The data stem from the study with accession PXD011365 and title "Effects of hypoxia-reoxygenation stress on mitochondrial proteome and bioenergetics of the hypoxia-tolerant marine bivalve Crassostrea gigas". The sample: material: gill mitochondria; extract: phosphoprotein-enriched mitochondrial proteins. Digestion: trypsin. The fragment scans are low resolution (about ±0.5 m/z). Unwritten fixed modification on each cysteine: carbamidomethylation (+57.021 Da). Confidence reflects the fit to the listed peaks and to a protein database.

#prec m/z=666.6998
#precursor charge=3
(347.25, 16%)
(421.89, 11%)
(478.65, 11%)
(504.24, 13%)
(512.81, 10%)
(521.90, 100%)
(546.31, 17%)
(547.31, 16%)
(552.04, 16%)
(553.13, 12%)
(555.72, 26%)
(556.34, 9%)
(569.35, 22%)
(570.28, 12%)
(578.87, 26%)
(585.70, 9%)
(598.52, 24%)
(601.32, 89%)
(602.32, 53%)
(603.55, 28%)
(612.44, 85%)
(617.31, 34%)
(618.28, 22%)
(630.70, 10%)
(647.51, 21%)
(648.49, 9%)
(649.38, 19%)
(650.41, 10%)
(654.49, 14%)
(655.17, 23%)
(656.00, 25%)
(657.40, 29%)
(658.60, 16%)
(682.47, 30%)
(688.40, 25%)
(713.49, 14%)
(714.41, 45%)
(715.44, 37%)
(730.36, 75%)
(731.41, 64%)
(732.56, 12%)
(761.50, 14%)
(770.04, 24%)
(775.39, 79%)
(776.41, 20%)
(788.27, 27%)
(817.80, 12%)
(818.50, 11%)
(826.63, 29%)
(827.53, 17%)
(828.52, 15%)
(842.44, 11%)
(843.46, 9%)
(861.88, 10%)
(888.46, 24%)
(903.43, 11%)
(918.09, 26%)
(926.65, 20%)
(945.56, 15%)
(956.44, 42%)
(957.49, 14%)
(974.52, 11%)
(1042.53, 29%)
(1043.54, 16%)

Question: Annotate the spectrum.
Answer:
  347.25 y3
  688.40 y6
  775.39 y7
  888.46 y8
  945.56 y9
  1042.53 y10
  521.90 y10^2
  578.87 y11^2
  569.35 b4
  682.47 b5
  842.44 b6
  421.89 b6^2
  956.44 b7
  555.72 b9^2
  612.44 b10^2
  656.00 b11^2
  713.49 b12^2
  770.04 b13^2
  826.63 b14^2
  861.88 b15^2
  926.65 b16^2
  776.41 y7 M+1
  957.49 b7 M+1
  1043.54 y10 M+1

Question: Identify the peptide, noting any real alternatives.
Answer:
  RWLLLCNPGLSDIIAEK - very strong, 99%

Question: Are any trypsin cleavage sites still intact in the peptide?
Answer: Missed sites: 1, after R1.